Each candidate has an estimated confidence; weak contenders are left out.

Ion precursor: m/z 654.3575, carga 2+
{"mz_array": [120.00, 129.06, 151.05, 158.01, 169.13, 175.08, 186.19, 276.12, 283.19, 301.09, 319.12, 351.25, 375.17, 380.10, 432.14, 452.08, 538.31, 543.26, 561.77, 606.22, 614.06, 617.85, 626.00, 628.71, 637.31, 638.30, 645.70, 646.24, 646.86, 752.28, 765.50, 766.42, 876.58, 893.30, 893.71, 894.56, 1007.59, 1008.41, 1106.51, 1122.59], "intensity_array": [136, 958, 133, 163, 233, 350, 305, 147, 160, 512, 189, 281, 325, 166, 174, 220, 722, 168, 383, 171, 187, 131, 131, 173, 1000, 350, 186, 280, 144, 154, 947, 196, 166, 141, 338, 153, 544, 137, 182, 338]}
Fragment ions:
* 175.08 = y1
* 375.17 = y3
* 538.31 = y4
* 637.31 = y5
* 319.12 = y5^2+
* 765.50 = y6
* 893.71 = y7
* 1007.59 = y8
* 1122.59 = y9
* 561.77 = y9^2+
* 626.00 = y10^2+
* 186.19 = b2
* 301.09 = b3
* 543.26 = b5
* 876.58 = y7-17
* 169.13 = b2-17
* 283.19 = b3-18
* 158.01 = y1-17 or a2
* 638.30 = y5 M+1
* 766.42 = y6 M+1
* 894.56 = y7 M+1
* 1008.41 = y8 M+1
Best match: GKDNQKVYSLR, 0.99
Chemical formula: C56H94N18O18
Precursor error: +0.8 ppm
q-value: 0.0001
Protein match: Complement factor I (Cfi, Q61129)
Organism: Mus musculus
Neutral mass: 1306.700 Da

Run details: The sample was prepared from Mus musculus. Cleavage enzyme: trypsin. Fragments were measured at unit resolution, so match them within 0.5 m/z.